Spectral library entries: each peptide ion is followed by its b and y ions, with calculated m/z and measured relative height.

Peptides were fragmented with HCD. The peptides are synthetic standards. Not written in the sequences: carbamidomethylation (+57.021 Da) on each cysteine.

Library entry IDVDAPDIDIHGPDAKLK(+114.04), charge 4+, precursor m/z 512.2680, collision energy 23
229.12 160 b2
261.16 40 y1
328.19 40 b3
393.23 30 y6^2
421.74 20 y7^2
440.91 90 y11^3
443.21 100 b4
490.27 100 y8^2
511.61 999 y13^3
514.25 330 b5
535.29 30 y14^3
546.81 150 y9^2
573.63 30 y15^3
604.33 679 y10^2
606.65 70 y16^3
611.30 50 b6
644.99 50 y17^3
660.87 420 y11^2
718.38 420 y12^2
726.33 200 b7
766.91 250 y13^2
785.45 20 y6
802.43 70 y14^2
842.47 60 y7
859.94 130 y15^2

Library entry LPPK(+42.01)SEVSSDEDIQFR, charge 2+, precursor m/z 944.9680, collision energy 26
211.14 80 b2
450.25 10 y3
478.30 40 b4
563.33 40 y4
694.38 20 b6
793.45 40 b7
807.40 30 y6
839.90 220 y14^2
888.43 999 y15^2
922.43 20 y7
1009.46 30 y8
1096.49 100 y9
1195.56 50 y10
1324.60 30 y11
1326.61 10 b12
1411.63 80 y12
1581.74 10 y13
1678.79 170 y14

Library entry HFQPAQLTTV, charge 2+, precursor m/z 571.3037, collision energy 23
118.09 74 y1
219.13 851 y2
285.13 74 b2
291.15 74 b5^2
320.18 204 y3
355.17 278 b6^2
411.72 407 b7^2
413.19 204 b3
433.27 92 y4
462.24 444 b8^2
512.76 55 b9^2
581.28 166 b5
709.34 759 b6
729.41 92 y7
822.43 962 b7
923.47 999 b8
1024.52 130 b9

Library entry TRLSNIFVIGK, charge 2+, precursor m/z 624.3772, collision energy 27
147.11 180 y1
204.13 669 y2
258.16 30 b2
317.22 549 y3
343.20 20 b6^2
416.29 120 y4
416.74 180 b7^2
466.27 160 b8^2
522.81 20 b9^2
551.32 20 b10^2
563.36 90 y5
572.32 50 b5
676.44 20 y6
685.40 250 b6
832.47 450 b7
931.54 999 b8
990.60 100 y9
1044.62 769 b9
1101.64 250 b10

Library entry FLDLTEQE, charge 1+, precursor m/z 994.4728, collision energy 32
148.06 60 y1
261.16 260 b2
276.12 140 y2
376.19 999 b3
590.32 80 b5
719.36 40 b6

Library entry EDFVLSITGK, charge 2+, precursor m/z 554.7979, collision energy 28
147.11 30 y1
204.13 80 y2
245.08 210 b2
305.18 190 y3
359.23 20 y7^2
392.15 160 b3
418.27 90 y4
432.76 20 y8^2
491.21 40 b4
505.30 579 y5
618.38 999 y6
717.45 320 y7
864.52 210 y8
979.55 40 y9

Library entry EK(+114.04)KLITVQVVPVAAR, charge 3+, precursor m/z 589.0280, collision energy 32
175.12 40 y1
257.16 150 y5^2
306.70 20 y6^2
317.19 40 y3
372.19 20 b2
416.26 40 y4
463.79 20 b7^2
513.31 999 y5
527.82 50 b8^2
577.35 30 b9^2
612.38 250 y6
711.45 220 y7
726.45 50 b5
827.50 40 b6
839.51 140 y8
926.57 40 b7
938.58 20 y9
1054.63 30 b8
1153.69 20 b9

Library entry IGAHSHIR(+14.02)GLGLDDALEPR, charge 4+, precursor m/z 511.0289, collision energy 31
171.11 30 b2
175.12 100 y1
257.65 50 y4^2
272.17 839 y2
379.21 40 b4
401.21 430 y3
447.92 90 b13^3
466.24 30 b5
472.26 40 b9^2
486.26 120 b14^3
514.30 529 y4
528.81 60 b10^2
557.32 280 b11^2
585.34 130 y5
600.66 10 y16^3
603.30 30 b6
613.86 160 b12^2
643.34 60 y18^3
671.37 310 b13^2
700.36 80 y6
716.38 20 b7
728.89 999 b14^2
764.40 470 b15^2
815.39 10 y7
820.95 40 b16^2
886.50 10 b8

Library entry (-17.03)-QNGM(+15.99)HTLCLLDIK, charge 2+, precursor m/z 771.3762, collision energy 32
147.11 599 y1
226.08 30 b2
260.20 999 y2
283.10 70 b3
375.22 310 y3
430.14 40 b4
471.18 40 b8^2
488.31 100 y4
556.81 110 y9^2
567.20 140 b5
601.39 60 y5
668.25 170 b6
761.42 120 y6
781.33 150 b7
874.51 130 y7
941.36 200 b8
975.55 200 y8
1054.44 160 b9
1112.61 60 y9
1167.53 70 b10
1282.56 310 b11
1395.64 30 b12

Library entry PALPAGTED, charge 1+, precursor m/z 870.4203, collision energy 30
169.10 190 b2
282.18 80 b3
450.27 60 b5
507.29 70 b6
589.25 999 y6
702.33 200 y7
737.38 50 b8

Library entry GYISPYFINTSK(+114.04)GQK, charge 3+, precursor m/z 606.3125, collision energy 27
147.11 90 y1
221.09 290 b2
332.19 90 y3
334.18 150 b3
421.21 90 b4
574.33 50 y4
650.34 120 y10^2
661.36 110 y5
698.86 999 y11^2
742.38 909 y12^2
743.37 100 b12^2
762.41 150 y6
798.92 100 y13^2
876.45 450 y7
989.54 270 y8
1136.61 290 y9
1299.67 60 y10

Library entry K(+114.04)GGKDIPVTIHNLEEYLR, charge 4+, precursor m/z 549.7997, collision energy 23
175.12 20 y1
300.66 30 b5^2
357.20 370 b6^2
405.73 110 b7^2
420.91 20 b11^3
451.27 40 y3
455.26 100 b8^2
458.92 80 b12^3
468.74 20 y7^2
485.28 40 b4
495.27 959 y12^3
496.62 80 b13^3
505.79 20 b9^2
532.96 30 y13^3
537.27 50 y8^2
539.63 50 b14^3
580.31 80 y4
582.64 30 b15^3
593.81 40 y9^2
600.31 100 b5
630.86 40 b11^2
633.01 20 y16^3
644.34 250 y10^2
652.02 40 y17^3
687.88 10 b12^2
693.87 210 y11^2
709.35 120 y5
713.39 400 b6
742.40 999 y12^2
798.94 20 y13^2
822.44 20 y6
856.45 10 y14^2
873.46 20 b15^2
936.48 30 y7
1073.54 10 y8